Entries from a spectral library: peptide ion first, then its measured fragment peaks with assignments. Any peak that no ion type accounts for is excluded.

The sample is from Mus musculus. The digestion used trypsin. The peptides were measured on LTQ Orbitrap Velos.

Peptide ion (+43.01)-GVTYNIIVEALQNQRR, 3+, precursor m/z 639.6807
	136.076 (11) = imm Y
	172.108 (8) = a2
	175.119 (12) = y1
	199.181 (3) = int(II-CO)
	200.103 (22) = b2
	200.139 (10) = int(NI-CO)
	201.124 (4) = int(VT)
	227.176 (3) = int(II)
	228.134 (6) = int(NI)
	237.124 (17) = int(TY-CO)
	265.118 (6) = int(TY)
	278.114 (9) = int(YN)
	283.140 (20) = b3-H2O
	301.151 (13) = b3
	341.219 (3) = int(NII)
	379.161 (10) = int(TYN)
	391.200 (4) = int(YNI)
	443.256 (10) = y7++
	446.204 (4) = b4-H2O
	492.246 (4) = int(TYNI)
	507.777 (5) = y8++
	556.295 (4) = y4-NH3
	557.310 (21) = y9++
	605.338 (3) = y10-NH3++
	613.853 (48) = y10++
	670.395 (30) = y11++
	684.355 (4) = y5-NH3
	718.902 (7) = y12-NH3++
	727.417 (82) = y12++
	797.434 (3) = y6-NH3
	800.438 (6) = y13-NH3++
	800.937 (7) = y13-NH3++ isotope
	808.948 (74) = y13++
	850.471 (3) = y14-H2O++
	850.960 (10) = y14-NH3++
	859.471 (100) = y14++
	868.476 (5) = y7-NH3
	909.005 (3) = y15++
	997.520 (10) = y8-NH3
	1096.586 (10) = y9-NH3
	1113.612 (3) = y9
	1209.672 (6) = y10-NH3
Confidence: 0.90

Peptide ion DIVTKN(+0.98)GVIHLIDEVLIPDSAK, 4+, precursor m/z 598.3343
	110.072 (5) = imm H
	129.102 (6) = y1-H2O
	147.113 (6) = y1
	199.180 (5) = int(LI-CO)
	201.123 (19) = a2
	213.087 (5) = int(PD)
	218.151 (3) = y2
	227.176 (2) = int(LI)
	229.118 (19) = b2
	230.150 (4) = int(TK)
	259.134 (19) = y5++
	300.119 (8) = int(PDS)
	305.182 (17) = y3
	315.675 (2) = y6++
	328.187 (7) = b3
	371.156 (7) = int(PDSA)
	420.209 (9) = y4
	429.236 (6) = b4
	499.253 (5) = y5-H2O
	517.262 (100) = y5
	539.798 (18) = b10++
	596.341 (17) = b11++
	630.346 (17) = y6
	652.882 (7) = b12++
	672.361 (4) = b6
	710.395 (24) = b13++
	743.429 (10) = y7
	765.907 (2) = b14-H2O++
	774.916 (45) = b14++
	815.452 (2) = b15-H2O++
	824.451 (12) = b15++
	880.992 (2) = b16++
	941.529 (4) = b9
	1078.583 (4) = b10
	1191.669 (3) = b11
	1419.778 (2) = b13
Confidence: 0.98

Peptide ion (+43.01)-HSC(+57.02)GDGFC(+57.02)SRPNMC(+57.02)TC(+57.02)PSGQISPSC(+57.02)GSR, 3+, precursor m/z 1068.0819
	110.071 (61) = imm H
	153.077 (59) = a1
	175.119 (13) = y1
	181.072 (48) = b1
	268.105 (30) = b2
	370.172 (17) = int(PSGQ)
	616.791 (20) = y12++
	663.289 (65) = y6
	750.319 (92) = y7
	863.404 (46) = y8
	977.327 (15) = b16-NH3++
	991.464 (16) = y9
	1062.410 (38) = p-NH3+++
	1119.982 (16) = y20++
	1135.524 (18) = y11
	1199.990 (23) = y21++
	1232.568 (100) = y12
	1302.043 (78) = y23++
	1359.546 (16) = y24++
	1388.066 (52) = y25++
	1392.603 (18) = y13
	1468.081 (34) = y26++
	1503.092 (17) = y27-NH3++
	1511.592 (95) = y27++
Confidence: 0.85